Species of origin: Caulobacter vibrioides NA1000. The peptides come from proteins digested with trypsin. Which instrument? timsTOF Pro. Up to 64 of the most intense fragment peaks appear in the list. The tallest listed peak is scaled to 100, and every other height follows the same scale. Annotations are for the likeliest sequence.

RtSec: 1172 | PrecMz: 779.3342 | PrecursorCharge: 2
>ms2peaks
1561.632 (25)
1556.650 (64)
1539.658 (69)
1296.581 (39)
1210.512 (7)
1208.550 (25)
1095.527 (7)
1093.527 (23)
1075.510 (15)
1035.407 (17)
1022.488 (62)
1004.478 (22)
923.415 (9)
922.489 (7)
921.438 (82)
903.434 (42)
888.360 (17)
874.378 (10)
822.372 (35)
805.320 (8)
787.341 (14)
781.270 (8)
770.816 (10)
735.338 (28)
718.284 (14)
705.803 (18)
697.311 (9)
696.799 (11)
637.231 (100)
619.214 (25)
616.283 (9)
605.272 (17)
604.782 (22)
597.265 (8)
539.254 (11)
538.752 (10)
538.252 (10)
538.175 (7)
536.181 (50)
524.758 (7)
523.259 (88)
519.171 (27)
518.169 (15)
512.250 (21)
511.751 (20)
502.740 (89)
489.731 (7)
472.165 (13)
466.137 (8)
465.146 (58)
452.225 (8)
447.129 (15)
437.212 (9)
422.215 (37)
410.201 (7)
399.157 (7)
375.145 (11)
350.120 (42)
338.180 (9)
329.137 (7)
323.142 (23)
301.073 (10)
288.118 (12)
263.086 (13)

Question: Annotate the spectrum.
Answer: y6 = 637.231, b10-H2O 2+ = 502.740, b5 = 523.259, b9 = 921.438, b10 = 1022.488, y4 = 465.146, y5 = 536.181, y3 = 350.120, b9-H2O = 903.434, b4 = 422.215, b8 = 822.372, b7 = 735.338, b12 = 1208.550, y6-H2O = 619.214, b11 = 1093.527, b3 = 323.142, b12 2+ = 604.782, b10-H2O = 1004.478, b10 2+ M+1 = 512.250, b10 2+ = 511.751, b14 2+ = 705.803, y10 = 1035.407, y5-H2O = 518.169, y4-H2O = 447.129, b11-H2O = 1075.510, y7-H2O = 718.284, y2 = 263.086, internal-TAD = 288.118, b11-NH3 2+ M+1 = 539.254, b14-H2O 2+ = 696.799, prec-NH3 2+ = 770.816, b11-H2O 2+ = 538.252, b11-NH3 2+ = 538.752, internal-HVT = 338.180, b9-H2O 2+ = 452.225, y8-H2O = 805.320

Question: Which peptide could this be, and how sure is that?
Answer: NAHVTPDSVTADSDE
ID confidence: 0.99

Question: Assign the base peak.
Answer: mz=637.231; ion=y6; description=the last 6 residues (TADSDE), charge 1+

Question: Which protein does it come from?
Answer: Thiazole synthase (thiG, B8GWN0), residues 2 to 16.

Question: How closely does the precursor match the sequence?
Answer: The theoretical value, m/z 779.3368, yields a relative error of -3.3 ppm.

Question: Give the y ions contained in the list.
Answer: y2, y3, y4, y5, y6 and y10.